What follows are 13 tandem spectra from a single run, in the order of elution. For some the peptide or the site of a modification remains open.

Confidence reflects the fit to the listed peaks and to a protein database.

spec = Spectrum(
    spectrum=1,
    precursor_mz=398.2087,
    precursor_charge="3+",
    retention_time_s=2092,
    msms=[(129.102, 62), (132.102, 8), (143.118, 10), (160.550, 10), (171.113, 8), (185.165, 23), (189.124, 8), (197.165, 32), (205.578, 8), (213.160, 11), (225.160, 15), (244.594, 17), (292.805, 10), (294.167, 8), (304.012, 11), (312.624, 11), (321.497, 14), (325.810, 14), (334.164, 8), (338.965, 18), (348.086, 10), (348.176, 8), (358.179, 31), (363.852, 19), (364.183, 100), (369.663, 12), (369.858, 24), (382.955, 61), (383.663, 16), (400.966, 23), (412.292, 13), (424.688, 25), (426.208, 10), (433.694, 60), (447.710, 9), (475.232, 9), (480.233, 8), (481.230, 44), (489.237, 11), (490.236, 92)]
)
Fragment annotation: none
Top candidate: no peptide assigned
Measured neutral mass: 1191.604 Da

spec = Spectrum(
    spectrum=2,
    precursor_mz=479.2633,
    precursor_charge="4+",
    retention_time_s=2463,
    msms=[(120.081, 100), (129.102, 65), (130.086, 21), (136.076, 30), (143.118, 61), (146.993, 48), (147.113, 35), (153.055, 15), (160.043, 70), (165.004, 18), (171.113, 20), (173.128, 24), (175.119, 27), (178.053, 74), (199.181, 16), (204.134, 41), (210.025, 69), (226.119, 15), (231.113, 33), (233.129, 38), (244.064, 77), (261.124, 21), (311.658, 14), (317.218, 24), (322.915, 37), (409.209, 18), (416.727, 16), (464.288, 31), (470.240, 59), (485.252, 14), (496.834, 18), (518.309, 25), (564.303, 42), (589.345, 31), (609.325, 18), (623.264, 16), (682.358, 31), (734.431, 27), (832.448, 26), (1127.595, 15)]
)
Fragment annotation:
175.119: y1 +R
485.252: y3 +FY
311.658: y4 2+ +H
832.448: y6 +PL
416.727: y6 2+
1127.595: y9 +PPT
564.303: y9 2+
171.113: b2 +AV
143.118: a2
120.081: imm(F)
136.076: imm(Y)
Top candidate: AVPYLDKPPTPLHFYR
Estimated probability: 0.90
Other contenders: -
Calculated monoisotopic mass: 1913.0200 Da
Matched intensity: 26%
Measured neutral mass: 1913.024 Da
Order not shown by the fragments: A1-V2, P3-K7, P8-T10, P11-L12, F14-Y15

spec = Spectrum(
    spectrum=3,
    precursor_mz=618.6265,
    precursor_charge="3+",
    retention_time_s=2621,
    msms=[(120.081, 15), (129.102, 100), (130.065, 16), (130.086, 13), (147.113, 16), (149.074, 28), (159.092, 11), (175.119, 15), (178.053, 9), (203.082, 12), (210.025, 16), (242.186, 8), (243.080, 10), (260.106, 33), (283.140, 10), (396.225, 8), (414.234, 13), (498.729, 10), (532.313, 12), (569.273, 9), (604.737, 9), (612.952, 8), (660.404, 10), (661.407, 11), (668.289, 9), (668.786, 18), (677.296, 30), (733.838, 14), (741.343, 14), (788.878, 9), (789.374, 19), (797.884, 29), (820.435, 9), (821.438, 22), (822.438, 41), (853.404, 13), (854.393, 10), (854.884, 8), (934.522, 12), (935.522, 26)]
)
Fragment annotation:
147.113: y1 +K
677.296: y11 2+
741.343: y12 2+ +K
797.884: y13 2+ +L
260.106: b2 +MQ
129.102: y1-H2O
130.086: y1-NH3
668.289: y11-H2O 2+
668.786: y11-NH3 2+
788.878: y13-H2O 2+
789.374: y13-NH3 2+
853.404: y14-NH3 2+
243.080: b2-NH3
612.952: parent-NH3 3+
Top candidate: MQLKPMEINPEMLNK with a calcium ion in place of two protons (+37.947 Da); the site is not settled
Estimated probability: 0.40
Other contenders: another sequence or form, probability 0.60
Measured neutral mass: 1852.858 Da

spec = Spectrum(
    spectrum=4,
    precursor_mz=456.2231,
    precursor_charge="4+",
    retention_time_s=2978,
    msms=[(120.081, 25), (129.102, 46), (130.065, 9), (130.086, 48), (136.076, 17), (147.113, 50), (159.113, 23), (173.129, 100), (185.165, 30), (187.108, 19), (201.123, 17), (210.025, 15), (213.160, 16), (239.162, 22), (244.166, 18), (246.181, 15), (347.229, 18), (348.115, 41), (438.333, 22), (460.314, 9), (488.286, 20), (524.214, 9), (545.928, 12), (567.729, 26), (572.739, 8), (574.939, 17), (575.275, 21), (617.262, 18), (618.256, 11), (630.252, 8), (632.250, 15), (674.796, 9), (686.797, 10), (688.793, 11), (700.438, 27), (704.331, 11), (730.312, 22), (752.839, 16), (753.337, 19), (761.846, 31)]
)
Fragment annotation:
147.113: y1 +K
246.181: y2 +V
347.229: y3 +T
460.314: y4 +L
761.846: y13 2+
545.928: y14 3+ +L
574.939: y15 3+ +S
187.108: b2 +VS
617.262: b11 2+
129.102: y1-H2O
130.086: y1-NH3
752.839: y13-H2O 2+
753.337: y13-NH3 2+
159.113: a2
120.081: imm(F)
575.275: y15 3+ isotope
Top candidate: VSLDVNHFAPDELTVK plus a calcium ion in place of two protons (+37.947 Da), site not determined
Estimated probability: 0.90
Other contenders: -
Measured neutral mass: 1820.863 Da

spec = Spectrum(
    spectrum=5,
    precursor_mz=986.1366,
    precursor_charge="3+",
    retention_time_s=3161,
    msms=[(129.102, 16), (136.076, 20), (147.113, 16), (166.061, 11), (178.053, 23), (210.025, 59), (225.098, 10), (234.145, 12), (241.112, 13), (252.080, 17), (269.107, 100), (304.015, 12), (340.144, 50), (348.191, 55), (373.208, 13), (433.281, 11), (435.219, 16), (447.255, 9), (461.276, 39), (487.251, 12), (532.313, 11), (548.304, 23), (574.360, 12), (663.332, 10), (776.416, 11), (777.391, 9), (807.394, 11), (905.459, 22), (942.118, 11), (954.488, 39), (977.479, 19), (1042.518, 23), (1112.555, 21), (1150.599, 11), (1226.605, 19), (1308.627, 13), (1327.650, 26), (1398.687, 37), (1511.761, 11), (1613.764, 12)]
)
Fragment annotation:
147.113: y1 +K
234.145: y2 +S
348.191: y3 +N
435.219: y4 +S
548.304: y5 +L
663.332: y6 +D
776.416: y7 +L
905.459: y8 +E
1042.518: y9 +H
1398.687: y12 +ENL
807.394: y14 2+ +TN
269.107: b2 +MH
340.144: b3 +A
129.102: y1-H2O
241.112: a2
Top candidate: MHAWNSICSTLVTNENLHELDLSNSK
Estimated probability: 0.99
Other contenders: -
Calculated monoisotopic mass: 2955.3855 Da
Matched intensity: 48%
Measured neutral mass: 2955.388 Da
Order not shown by the fragments: M1-H2, W4-V12, T13-N14, E15-L17

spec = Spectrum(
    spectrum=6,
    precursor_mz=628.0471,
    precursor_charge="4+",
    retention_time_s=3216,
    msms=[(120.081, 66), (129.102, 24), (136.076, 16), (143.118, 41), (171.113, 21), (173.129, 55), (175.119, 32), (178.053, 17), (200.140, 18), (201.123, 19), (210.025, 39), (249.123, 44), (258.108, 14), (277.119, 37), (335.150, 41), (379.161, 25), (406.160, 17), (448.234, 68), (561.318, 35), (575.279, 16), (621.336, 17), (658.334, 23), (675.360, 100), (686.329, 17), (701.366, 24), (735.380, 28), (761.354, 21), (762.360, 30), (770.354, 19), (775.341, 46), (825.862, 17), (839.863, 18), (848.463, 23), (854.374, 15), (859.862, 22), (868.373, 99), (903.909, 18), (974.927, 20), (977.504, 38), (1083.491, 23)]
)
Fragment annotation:
175.119: y1 +R
335.150: y2 +C(+57.02)
448.234: y3 +L
561.318: y4 +L
675.360: y5 +N
770.354: y20 3+
201.123: b2 +SL
839.863: b15 2+
868.373: b16 2+ +G
974.927: b18 2+ +VN
658.334: y5-NH3
859.862: b16-NH3 2+
173.129: a2
143.118: int. LG-CO
171.113: int. LG
Top candidate: SLTHLC(+57.02)LSNNSLGNEGVNLLC(+57.02)R plus a calcium ion in place of two protons (+37.947 Da), site not determined
Estimated probability: 0.40
Other contenders: another sequence or form, probability 0.60
Measured neutral mass: 2508.159 Da

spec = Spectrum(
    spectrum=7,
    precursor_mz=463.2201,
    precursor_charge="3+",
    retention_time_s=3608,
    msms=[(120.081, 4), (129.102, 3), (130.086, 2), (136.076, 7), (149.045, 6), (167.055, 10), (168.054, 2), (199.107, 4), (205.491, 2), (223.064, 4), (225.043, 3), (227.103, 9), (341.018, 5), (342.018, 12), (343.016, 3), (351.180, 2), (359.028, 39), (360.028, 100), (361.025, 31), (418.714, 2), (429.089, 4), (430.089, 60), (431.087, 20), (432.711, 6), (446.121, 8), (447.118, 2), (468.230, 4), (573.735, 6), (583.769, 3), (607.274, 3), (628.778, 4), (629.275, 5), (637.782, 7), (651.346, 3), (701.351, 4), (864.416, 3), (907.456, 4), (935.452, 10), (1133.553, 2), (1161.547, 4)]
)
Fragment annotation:
637.782: y10 2+
129.102: y1-H2O
130.086: y1-NH3
628.778: y10-H2O 2+
629.275: y10-NH3 2+
120.081: imm(F)
Top candidate: IC(+57.02)C(+57.02)LLEPLGFK, carrying a calcium ion in place of two protons (+37.947 Da) at an undetermined site
Estimated probability: 0.35
Other contenders: another sequence or form, probability 0.65
Measured neutral mass: 1386.638 Da

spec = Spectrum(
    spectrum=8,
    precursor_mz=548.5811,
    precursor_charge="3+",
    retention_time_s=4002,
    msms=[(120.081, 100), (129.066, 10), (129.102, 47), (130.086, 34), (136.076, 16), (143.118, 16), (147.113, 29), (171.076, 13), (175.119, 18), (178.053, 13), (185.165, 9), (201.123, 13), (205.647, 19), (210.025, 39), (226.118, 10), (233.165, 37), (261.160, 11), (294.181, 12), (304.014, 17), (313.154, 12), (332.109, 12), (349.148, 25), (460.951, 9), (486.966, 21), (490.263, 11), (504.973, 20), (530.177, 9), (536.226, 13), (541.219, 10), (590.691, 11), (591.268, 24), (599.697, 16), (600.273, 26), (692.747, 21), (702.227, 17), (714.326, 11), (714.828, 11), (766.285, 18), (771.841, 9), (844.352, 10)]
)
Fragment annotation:
147.113: y1 +K
600.273: y9 2+
714.326: y11 2+ +DI
771.841: y12 2+ +D
332.109: b3 +TDD
129.102: y1-H2O
130.086: y1-NH3
591.268: y9-H2O 2+
120.081: imm(F)
714.828: y11 2+ isotope
Top candidate: TDDIPVWDQEFLK with a calcium ion in place of two protons (+37.947 Da) (unlocalised)
Estimated probability: 0.40
Other contenders: another sequence or form, probability 0.60
Measured neutral mass: 1642.721 Da

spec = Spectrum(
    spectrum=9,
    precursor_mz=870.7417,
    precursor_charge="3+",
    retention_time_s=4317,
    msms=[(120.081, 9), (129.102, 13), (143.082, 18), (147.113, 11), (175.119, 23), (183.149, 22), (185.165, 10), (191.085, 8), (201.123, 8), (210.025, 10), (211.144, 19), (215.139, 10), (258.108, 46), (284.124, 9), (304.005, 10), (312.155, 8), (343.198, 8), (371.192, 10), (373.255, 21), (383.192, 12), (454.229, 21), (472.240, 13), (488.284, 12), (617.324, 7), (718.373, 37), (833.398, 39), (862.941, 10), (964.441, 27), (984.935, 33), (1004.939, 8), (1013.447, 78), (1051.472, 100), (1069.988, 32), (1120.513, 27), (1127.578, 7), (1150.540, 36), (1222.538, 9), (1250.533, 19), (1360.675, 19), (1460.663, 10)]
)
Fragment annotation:
175.119: y1 +R
373.255: y3 +VV
488.284: y4 +D
617.324: y5 +E
718.373: y6 +T
833.398: y7 +D
964.441: y8 +M
1051.472: y9 +S
1150.540: y10 +V
1360.675: y12 +PL
984.935: y17 2+
1013.447: y18 2+ +G
1069.988: y19 2+ +L
1120.513: y20 2+ +T
143.082: b2 +AA
258.108: b3 +D
371.192: b4 +L
472.240: b5 +T
1250.533: b12
1460.663: b14 +PL
1004.939: y18-NH3 2+
454.229: b5-H2O
343.198: a4
1222.538: a12
183.149: int. PL-CO
211.144: int. PL
215.139: int. LT
284.124: int. GPE
Top candidate: AADLTLGPEAC(+57.02)EPLVSMDTEDVVR and a sodium ion in place of a proton (+21.982 Da), position not fixed by the fragments
Estimated probability: 0.90
Other contenders: -
Measured neutral mass: 2609.203 Da

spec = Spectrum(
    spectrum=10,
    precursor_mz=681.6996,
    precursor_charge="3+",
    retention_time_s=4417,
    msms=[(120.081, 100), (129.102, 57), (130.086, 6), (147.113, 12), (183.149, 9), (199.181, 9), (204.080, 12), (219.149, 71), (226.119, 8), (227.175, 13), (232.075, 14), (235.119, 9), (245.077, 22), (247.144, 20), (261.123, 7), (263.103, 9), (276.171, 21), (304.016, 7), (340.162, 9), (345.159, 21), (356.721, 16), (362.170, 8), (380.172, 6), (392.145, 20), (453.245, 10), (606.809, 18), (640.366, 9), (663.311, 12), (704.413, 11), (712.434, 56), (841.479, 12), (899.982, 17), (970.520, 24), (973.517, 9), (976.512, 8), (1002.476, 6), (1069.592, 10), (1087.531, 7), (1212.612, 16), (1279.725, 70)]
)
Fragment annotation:
1002.476: y8
1212.612: y10 +PL
606.809: y10 2+
232.075: b2 +C(+57.02)A
345.159: b3 +L
204.080: a2
120.081: imm(F)
Top candidate: C(+57.02)ALLLLFPLTAQHENFR
Estimated probability: 0.60
Other contenders: another sequence or form, probability 0.40
Measured neutral mass: 2042.077 Da

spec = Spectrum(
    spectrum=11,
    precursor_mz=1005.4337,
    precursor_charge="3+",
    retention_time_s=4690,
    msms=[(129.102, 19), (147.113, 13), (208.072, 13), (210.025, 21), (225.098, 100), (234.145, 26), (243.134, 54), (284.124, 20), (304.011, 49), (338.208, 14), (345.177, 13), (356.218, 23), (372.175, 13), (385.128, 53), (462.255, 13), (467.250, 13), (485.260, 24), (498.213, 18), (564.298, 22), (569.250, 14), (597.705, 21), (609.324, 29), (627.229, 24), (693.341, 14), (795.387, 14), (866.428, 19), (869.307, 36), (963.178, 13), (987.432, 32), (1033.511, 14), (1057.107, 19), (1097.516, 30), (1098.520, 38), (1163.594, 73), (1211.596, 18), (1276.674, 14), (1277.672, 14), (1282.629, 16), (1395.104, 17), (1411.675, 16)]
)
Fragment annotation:
147.113: y1 +K
234.145: y2 +S
462.255: y4 +VE
609.324: y5 +F
795.387: y7 +AD
866.428: y8 +A
1163.594: y11 +PSL
1276.674: y12 +L
225.098: b2 +SH
385.128: b3 +C(+57.02)
498.213: b4 +I
569.250: b5 +A
129.102: y1-H2O
345.177: y3-H2O
284.124: int. PAD
1277.672: y12 isotope
Top candidate: SHC(+57.02)IAEVENDEM(+15.99)PADLPSLAADFVESK with an aluminium ion in place of three protons (+23.958 Da); the site is not settled
Estimated probability: 0.40
Other contenders: another sequence or form, probability 0.60
Measured neutral mass: 3013.279 Da

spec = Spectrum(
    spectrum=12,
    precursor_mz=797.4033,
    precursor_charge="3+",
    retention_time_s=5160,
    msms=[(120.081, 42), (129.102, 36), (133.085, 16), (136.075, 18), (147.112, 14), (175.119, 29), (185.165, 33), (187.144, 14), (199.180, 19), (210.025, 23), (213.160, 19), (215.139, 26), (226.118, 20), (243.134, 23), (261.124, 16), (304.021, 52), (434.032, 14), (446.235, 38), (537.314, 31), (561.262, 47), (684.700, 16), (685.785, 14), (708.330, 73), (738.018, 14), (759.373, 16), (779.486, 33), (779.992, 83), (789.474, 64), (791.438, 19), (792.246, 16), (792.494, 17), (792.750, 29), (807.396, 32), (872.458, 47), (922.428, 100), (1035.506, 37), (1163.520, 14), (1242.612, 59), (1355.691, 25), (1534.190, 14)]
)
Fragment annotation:
175.119: y1 +R
446.235: y4 +AAE
561.262: y5 +D
708.330: y6 +F
807.396: y7 +V
922.428: y8 +D
1035.506: y9 +L
759.373: b7
872.458: b8 +L
1242.612: b12
1355.691: b13 +I
187.144: int. TI-CO
215.139: int. TI
226.118: int. PQ
243.134: int. EI
120.081: imm(F)
Top candidate: Q(-17.03)APQTIHLPSGEILDVFDAAER
Estimated probability: 0.20
Other contenders: QAPQ(-17.03)TIHLPSGEILDVFDAAER, probability 0.20; another sequence or form, probability 0.60
Measured neutral mass: 2389.188 Da

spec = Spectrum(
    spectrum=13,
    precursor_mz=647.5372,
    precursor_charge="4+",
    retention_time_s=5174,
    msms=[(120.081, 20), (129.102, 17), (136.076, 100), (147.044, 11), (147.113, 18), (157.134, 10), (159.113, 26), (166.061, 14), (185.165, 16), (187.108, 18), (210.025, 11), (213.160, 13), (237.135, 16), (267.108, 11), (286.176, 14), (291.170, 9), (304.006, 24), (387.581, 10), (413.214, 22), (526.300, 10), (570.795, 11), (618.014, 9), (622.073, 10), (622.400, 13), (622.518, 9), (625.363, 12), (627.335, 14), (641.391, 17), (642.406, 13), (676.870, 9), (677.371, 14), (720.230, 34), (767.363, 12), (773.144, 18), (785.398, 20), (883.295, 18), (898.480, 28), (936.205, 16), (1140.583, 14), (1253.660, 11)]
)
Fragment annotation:
147.113: y1 +K
413.214: y3 +HE
526.300: y4 +L
625.363: y5 +V
785.398: y6 +C(+57.02)
898.480: y7 +L
1140.583: y9 +NQ
570.795: y9 2+
1253.660: y10 +L
627.335: y10 2+
676.870: y11 2+ +V
773.144: b6
936.205: b7 +Y
129.102: y1-H2O
159.113: int. SV-CO
185.165: int. VL-CO
187.108: int. SV
213.160: int. VL
267.108: int. HE
286.176: int. SVV
136.076: imm(Y)
677.371: y11 2+ isotope
Top candidate: M(+15.99)PC(+57.02)AEDYLSVVLNQLC(+57.02)VLHEK with an iron(III) ion in place of three protons (+52.911 Da) (unlocalised)
Estimated probability: 0.90
Other contenders: -
Measured neutral mass: 2586.120 Da

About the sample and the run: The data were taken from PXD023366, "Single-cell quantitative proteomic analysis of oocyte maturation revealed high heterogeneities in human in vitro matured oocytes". The sample analysed here came from Homo sapiens. Sample details: material: oocyte (single cell); time: metaphase II; treatment: in vivo maturation. enzyme=trypsin. The peptide ions were fragmented by HCD; the mass spectrometer was Q Exactive HF.